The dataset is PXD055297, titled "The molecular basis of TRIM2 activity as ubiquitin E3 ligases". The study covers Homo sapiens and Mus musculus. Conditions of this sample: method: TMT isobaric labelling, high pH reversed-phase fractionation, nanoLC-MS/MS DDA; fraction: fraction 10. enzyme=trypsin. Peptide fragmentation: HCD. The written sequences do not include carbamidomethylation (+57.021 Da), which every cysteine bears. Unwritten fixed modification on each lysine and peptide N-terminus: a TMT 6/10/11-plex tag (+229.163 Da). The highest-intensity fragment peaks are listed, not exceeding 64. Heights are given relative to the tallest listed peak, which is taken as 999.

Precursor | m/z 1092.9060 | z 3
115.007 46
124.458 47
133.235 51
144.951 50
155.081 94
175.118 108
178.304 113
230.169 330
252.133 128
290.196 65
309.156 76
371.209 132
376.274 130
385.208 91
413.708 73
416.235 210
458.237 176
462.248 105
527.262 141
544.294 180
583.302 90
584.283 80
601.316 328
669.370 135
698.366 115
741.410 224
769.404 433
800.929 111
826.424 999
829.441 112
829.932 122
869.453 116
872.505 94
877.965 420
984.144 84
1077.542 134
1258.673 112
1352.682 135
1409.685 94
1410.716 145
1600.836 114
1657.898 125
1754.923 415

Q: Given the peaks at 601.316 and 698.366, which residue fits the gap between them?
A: Taking the difference yields 97.050, in agreement with proline (P), residue mass 97.053.

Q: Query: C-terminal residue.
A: R = arginine.

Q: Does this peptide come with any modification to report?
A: None.

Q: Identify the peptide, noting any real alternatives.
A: {"GEQGPAGPPGFQGLPGPSGTTGEVGKPGER": "99%"}

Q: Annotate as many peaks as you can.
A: 175.118 -> y1, 458.237 -> y4, 872.505 -> y6, 1600.836 -> y14, 800.929 -> y14++, 829.441 -> y15++, 1754.923 -> y16, 877.965 -> y16++, 416.235 -> b2, 544.294 -> b3, 601.316 -> b4, 698.366 -> b5, 769.404 -> b6, 826.424 -> b7, 1077.542 -> b10, 1352.682 -> b12, 1409.685 -> b13, 869.453 -> y16-NH3++, 527.262 -> b3-NH3, 583.302 -> b4-H2O, 584.283 -> b4-NH3, 741.410 -> a6, 155.081 -> internal GP, 252.133 -> internal GPP, 309.156 -> internal GPPG, 230.169 -> whole tag

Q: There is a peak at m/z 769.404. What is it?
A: Ion: b6. m/z: 769.404. Corresponds to the first 6 residues (GEQGPA), charge 1+.

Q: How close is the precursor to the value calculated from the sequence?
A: Compared with the calculated m/z (1092.9053), the error amounts to +0.6 ppm.

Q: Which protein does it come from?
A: Collagen alpha-2(I) chain (Col1a2, Q01149, Mus musculus), residues 550 to 579.

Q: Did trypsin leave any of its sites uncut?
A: Missed cleavages: none.